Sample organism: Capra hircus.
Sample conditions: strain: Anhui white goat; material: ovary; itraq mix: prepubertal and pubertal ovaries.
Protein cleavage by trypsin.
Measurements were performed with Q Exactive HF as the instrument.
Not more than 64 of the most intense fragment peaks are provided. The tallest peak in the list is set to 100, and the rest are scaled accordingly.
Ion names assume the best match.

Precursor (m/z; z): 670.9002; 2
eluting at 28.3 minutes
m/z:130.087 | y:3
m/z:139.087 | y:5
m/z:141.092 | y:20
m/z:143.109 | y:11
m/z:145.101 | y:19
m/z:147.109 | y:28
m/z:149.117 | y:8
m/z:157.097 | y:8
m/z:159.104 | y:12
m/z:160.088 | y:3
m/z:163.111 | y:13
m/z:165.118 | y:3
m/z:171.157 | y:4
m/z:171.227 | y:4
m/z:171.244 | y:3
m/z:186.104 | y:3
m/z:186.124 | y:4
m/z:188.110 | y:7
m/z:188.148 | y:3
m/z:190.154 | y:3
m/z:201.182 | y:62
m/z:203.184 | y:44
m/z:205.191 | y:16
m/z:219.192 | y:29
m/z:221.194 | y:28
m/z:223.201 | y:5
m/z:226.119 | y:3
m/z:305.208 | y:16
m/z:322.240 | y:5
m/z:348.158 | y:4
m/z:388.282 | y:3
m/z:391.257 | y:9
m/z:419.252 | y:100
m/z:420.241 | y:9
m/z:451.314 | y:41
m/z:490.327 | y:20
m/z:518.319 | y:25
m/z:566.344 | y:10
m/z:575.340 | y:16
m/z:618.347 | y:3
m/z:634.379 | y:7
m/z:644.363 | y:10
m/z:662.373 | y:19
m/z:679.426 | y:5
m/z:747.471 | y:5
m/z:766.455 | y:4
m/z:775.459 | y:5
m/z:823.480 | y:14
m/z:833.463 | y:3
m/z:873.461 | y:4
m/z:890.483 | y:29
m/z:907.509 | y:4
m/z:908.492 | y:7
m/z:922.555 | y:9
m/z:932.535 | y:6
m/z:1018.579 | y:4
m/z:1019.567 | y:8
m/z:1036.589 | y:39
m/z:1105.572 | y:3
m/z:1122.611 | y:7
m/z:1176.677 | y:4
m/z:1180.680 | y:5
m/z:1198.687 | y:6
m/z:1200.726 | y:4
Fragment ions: a1 (391.257) | b1 (419.252) | y1 (451.314) | a2 (490.327) | b2 (518.319) | y2 (566.344) | b3 (575.340) | a4 (634.379) | b4-H2O (644.363) | b4 (662.373) | y3 (679.426) | y4 (766.455) | b5 (775.459) | y5 (823.480) | b6-NH3 (873.461) | b6 (890.483) | y6 (922.555)
Shortlist:
  [iTRAQ8plex]-NVGSLDK[iTRAQ8plex], 99%
Mods: an iTRAQ 8-plex tag on the N-terminus and an iTRAQ 8-plex tag on K7; Elemental formula: C44[13C]14H101N15[15N]2O18; Monoisotopic mass: 1339.7921 Da; Error: -4.7 ppm; Bond coverage: 6 of 6